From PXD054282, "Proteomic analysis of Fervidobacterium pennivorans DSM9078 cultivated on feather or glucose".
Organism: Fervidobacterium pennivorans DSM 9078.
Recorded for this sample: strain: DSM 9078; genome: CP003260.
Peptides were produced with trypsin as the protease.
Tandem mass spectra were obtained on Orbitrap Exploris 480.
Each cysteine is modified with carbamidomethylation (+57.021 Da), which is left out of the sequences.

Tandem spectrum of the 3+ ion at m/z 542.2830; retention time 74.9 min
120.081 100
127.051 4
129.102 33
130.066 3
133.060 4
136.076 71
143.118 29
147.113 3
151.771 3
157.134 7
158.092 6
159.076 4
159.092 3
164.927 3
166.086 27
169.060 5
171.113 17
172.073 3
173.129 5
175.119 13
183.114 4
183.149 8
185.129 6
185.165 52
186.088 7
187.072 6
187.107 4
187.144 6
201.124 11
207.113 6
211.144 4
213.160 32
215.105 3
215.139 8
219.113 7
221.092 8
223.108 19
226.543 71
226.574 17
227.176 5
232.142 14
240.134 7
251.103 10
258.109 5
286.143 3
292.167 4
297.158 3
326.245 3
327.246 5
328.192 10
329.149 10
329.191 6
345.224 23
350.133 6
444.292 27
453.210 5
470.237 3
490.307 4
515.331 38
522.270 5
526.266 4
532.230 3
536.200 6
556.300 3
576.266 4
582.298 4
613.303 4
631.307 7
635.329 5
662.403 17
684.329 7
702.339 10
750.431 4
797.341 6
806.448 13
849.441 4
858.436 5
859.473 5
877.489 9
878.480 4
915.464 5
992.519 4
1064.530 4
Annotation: 175.12 [y1+], 232.14 [y2+], 345.22 [y3+], 444.29 [y4+], 515.33 [y5+], 662.40 [y6+], 806.45 [y8+], 877.49 [y9+], 992.52 [y10+], 213.16 [b2+], 158.09 [y1-NH3+], 859.47 [y9-H2O+], 185.17 [a2+], 143.12 [internal-AV-CO], 159.08 [internal-GE-CO], 169.06 [internal-GE-H2O], 171.11 [internal-AV], 187.07 [internal-GE], 219.11 [internal-FA], 221.09 [internal-YG], 258.11 [internal-GEA], 350.13 [internal-YGE], 120.08 [immonium F], 136.08 [immonium Y]
What it could be:
1. IVYGEADAGSFAVLGR	99%
Precursor error: +0.9 ppm; Bond coverage: 10 of 15; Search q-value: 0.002; Taxon: Fervidobacterium pennivorans; Order not fixed by the main ion series: I1-V2, Y3-A6, G9-S10